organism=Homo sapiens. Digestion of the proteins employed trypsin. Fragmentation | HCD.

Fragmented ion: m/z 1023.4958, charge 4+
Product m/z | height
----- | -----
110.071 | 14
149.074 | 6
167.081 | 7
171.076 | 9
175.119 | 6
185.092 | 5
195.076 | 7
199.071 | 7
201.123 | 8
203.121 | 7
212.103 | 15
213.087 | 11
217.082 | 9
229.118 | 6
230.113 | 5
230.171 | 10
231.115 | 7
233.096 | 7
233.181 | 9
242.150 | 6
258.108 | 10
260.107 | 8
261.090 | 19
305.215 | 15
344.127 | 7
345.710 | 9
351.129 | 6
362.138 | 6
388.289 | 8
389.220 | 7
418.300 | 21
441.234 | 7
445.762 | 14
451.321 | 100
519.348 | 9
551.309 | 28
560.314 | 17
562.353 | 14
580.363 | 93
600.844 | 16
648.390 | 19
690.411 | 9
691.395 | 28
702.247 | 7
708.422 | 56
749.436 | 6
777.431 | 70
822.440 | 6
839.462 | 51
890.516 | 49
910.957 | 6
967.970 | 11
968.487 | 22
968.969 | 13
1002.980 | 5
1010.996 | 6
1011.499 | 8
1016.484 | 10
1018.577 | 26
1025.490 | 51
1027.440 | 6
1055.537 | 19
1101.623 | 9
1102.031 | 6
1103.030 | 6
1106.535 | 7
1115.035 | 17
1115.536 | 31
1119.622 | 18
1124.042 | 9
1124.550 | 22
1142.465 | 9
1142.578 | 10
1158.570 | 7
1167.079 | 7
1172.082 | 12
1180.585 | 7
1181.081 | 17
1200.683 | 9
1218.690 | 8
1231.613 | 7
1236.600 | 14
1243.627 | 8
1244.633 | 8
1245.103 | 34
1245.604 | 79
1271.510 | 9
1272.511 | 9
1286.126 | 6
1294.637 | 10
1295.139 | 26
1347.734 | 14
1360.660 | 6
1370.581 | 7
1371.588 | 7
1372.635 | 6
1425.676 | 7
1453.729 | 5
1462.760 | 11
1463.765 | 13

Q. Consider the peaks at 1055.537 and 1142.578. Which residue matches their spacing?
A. For a gap of 87.041, the match is serine (S), with residue mass 87.032.

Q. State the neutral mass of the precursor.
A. Multiplying (m/z − 1.00728) by 4 gives a neutral mass of 4089.954 Da.

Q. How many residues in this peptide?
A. Number of residues: 30.

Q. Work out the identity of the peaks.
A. y1 +K(+304.21) at 451.32, y2 +E at 580.36, y3 +Q at 708.42, y4 +M at 839.46, y6 +SE at 1055.54, y7 +S at 1142.58, y8 +T at 1243.63, b1 +(+304.21)-L at 418.30, b2 +T at 519.35, b3 +E at 648.39, b4 +E at 777.43, b5 +L at 890.52, b6 +Q at 1018.58, b7 +T at 1119.62, b8 +V at 1218.69, b9 +E at 1347.73, b10 +N(+0.98) at 1462.76, b14²⁺ at 967.97, b17²⁺ +NPT at 1124.04, b18²⁺ +L at 1180.59, b19²⁺ +E at 1245.10, b20²⁺ +V at 1294.64, y2-H2O at 562.35, y3-H2O at 690.41, y3-NH3 at 691.40, y3-H2O²⁺ at 345.71, y4-NH3 at 822.44, y7-H2O at 1124.55, b8-H2O at 1200.68, b15-NH3²⁺ at 1016.48, b17-H2O²⁺ at 1115.04, b17-NH3²⁺ at 1115.54, b19-NH3²⁺ at 1236.60, b20-NH3²⁺ at 1286.13, a4 at 749.44, SE-H2O internal at 199.07, TV internal at 201.12, VM-CO internal at 203.12, NP internal at 212.10, SE internal at 217.08, VE internal at 229.12, QT internal at 230.11, VM internal at 231.12, ME-CO internal at 233.10, LQ internal at 242.15, QE internal at 258.11, MQ internal at 260.11, ME internal at 261.09, MET-H2O internal at 344.13, MET internal at 362.14, PTLE internal at 441.23, immonium H at 110.07, whole tag at 305.22, b18²⁺ M+1 at 1181.08, y8 M+1 at 1244.63, b19²⁺ M+1 at 1245.60, b20²⁺ M+1 at 1295.14, b10 M+1 at 1463.77

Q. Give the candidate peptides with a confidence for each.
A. (+304.21)-LTEELQTVEN(+0.98)GYHDNPTLEVMETSSEMQEK(+304.21) (probable)

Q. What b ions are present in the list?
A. b1, b2, b3, b4, b5, b6, b7, b8, b9, b10, b14, b17, b18, b19 and b20.